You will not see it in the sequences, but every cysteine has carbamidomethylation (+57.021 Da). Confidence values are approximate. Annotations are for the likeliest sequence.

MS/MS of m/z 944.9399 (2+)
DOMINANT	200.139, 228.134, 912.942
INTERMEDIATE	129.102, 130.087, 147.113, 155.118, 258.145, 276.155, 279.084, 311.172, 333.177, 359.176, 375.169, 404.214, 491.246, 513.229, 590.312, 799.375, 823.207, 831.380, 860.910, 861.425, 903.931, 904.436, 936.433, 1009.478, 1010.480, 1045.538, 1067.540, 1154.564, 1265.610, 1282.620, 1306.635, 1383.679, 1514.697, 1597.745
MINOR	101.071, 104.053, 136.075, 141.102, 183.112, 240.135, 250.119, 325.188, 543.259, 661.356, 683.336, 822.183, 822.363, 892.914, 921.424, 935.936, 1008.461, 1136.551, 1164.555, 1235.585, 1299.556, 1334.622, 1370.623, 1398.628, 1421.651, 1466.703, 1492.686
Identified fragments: no ion series assigned
First choice: unknown

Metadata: Enzymatic digestion was performed using trypsin. The fragmentation method was HCD, and the measurements were made on Q Exactive HF.